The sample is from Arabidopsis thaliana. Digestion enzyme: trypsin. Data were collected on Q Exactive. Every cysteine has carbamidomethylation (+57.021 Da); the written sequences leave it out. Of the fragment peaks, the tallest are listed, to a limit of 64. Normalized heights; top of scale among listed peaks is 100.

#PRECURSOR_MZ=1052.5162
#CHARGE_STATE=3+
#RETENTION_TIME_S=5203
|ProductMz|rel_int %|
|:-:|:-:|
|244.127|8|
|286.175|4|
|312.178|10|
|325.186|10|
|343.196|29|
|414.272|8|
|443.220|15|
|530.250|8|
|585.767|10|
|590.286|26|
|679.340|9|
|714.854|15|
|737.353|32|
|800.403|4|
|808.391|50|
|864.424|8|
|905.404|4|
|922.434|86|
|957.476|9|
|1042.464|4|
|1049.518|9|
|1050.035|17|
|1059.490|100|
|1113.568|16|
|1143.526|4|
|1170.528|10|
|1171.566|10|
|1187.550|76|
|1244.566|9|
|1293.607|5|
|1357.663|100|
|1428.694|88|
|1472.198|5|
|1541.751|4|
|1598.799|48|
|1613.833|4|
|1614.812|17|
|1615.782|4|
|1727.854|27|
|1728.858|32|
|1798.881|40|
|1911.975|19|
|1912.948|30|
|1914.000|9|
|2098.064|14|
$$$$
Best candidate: TLAGVEDEDKWLAEGIAGIQHNAFFMHR
Match probability: 0.99
Matched intensity: 88%
Bond coverage: 18 of 27
Measured neutral mass: 3154.527 Da
Peak annotations: [(244.127, "internal DK"), (286.175, "b3"), (312.178, "y2"), (325.186, "b4-H2O"), (343.196, "b4"), (443.220, "y3"), (530.250, "y8++"), (585.767, "y9-NH3++"), (590.286, "y4"), (679.340, "b12++"), (714.854, "b13++"), (737.353, "y5"), (808.391, "y6"), (864.424, "b16++"), (905.404, "y7-NH3"), (922.434, "y7"), (1042.464, "y8-NH3"), (1049.518, "y18++"), (1059.490, "y8"), (1113.568, "y19++"), (1170.528, "y9-NH3"), (1187.550, "y9"), (1244.566, "b11"), (1357.663, "b12"), (1428.694, "b13"), (1598.799, "y14"), (1727.854, "b16"), (1728.858, "b16 isotope"), (1798.881, "b17"), (1911.975, "y17"), (2098.064, "y18")]